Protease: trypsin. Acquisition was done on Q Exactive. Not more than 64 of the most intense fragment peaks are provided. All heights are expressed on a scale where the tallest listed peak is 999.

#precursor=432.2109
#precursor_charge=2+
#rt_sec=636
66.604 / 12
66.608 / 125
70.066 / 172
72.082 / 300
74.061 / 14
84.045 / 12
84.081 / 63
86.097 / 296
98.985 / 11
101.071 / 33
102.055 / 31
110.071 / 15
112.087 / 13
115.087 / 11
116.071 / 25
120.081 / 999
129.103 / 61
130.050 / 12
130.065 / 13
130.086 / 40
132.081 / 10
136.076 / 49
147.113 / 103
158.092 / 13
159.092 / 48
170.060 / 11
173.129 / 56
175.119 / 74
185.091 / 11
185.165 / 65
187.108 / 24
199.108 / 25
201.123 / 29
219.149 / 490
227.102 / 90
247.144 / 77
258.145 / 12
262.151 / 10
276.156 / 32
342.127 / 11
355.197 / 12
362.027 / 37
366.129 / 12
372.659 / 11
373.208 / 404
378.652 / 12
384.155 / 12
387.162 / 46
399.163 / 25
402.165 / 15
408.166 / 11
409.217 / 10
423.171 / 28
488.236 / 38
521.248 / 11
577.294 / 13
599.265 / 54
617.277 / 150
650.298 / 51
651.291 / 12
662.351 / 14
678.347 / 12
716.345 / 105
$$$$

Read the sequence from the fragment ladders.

Converting the precursor at m/z 432.2109 (2+) to neutral mass gives 862.407 Da.

In the y series, reading runs from the C-terminus and begins at water plus a proton (19.018):
y1 147.113: +128.095 = K
y2 276.156: +129.043 = E
y3 373.208: +97.052 = P
y4 488.236: +115.028 = D
y5 617.277: +129.041 = E
y6 716.345: +99.068 = V
Subtracting the last y ion from MH+: 147.07 = F

The matched peptide reads FVEDPEK and has a calculated mass of 862.407 Da.

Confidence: secure, 99%
Matched peaks:
ion	m/z
F immonium	120.081
a2	219.149
y3	373.208
V immonium	72.082
P immonium	70.066
y5	617.277
y6	716.345
y1	147.113
PE internal	227.102
b2	247.144
K-NH3 immonium	84.081
y1-H2O	129.103
y5-H2O	599.265
y1-NH3	130.086
y4	488.236
y2	276.156
E immonium	102.055
PE-CO internal	199.108
y3-H2O	355.197
E-H2O immonium	84.045
y2-H2O	258.145
EDP internal	342.127